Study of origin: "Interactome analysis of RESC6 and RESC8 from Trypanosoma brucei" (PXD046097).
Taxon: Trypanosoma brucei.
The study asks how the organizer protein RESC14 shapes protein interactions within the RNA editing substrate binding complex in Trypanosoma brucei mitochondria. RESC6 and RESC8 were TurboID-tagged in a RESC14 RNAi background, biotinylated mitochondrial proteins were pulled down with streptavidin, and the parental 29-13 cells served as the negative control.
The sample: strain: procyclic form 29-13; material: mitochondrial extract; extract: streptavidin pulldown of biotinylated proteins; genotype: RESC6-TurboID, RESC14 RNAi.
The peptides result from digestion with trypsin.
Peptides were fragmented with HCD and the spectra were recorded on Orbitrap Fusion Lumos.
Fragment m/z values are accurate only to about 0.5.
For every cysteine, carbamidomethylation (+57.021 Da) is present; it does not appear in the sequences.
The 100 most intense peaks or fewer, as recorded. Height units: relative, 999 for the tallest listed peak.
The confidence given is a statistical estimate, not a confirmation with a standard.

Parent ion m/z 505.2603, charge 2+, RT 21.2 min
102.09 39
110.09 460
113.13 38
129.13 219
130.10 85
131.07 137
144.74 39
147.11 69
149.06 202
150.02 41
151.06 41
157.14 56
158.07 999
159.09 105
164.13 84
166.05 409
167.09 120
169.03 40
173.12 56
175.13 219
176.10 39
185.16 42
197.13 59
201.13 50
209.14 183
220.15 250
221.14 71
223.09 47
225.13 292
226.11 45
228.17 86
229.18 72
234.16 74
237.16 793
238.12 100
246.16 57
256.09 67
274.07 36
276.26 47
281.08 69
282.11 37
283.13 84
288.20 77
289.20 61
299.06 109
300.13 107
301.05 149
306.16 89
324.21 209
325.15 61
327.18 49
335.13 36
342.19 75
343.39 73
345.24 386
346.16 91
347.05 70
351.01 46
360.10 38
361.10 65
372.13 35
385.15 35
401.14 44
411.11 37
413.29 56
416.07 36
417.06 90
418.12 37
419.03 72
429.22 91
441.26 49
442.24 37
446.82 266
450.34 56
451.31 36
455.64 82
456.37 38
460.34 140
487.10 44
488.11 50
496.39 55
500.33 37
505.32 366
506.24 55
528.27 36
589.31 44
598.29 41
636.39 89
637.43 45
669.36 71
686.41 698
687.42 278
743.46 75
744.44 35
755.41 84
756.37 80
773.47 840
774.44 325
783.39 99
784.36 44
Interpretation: VHSPEDVAR - 0.99
Formula: C42H68N14O15; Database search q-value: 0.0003; From protein: Uncharacterized protein (Tb10.70.1620, Q38B62); Location: 908-916; Observed mass: 1008.506 Da; Residues whose order the peaks leave open: V1-H2
Matched peaks: imm H = 110.09, y1-18 = 157.14, y1 = 175.13, a2 = 209.14, y2-18 = 228.17, b2 = 237.16, y2 = 246.16, b3-18 = 306.16, b3 = 324.21, y3 = 345.24, y4 = 460.34, y5 = 589.31, y6-17 = 669.36, y6 = 686.41, y6 iso1 = 687.42, y7-18 = 755.41, y7 = 773.47, y7 iso1 = 774.44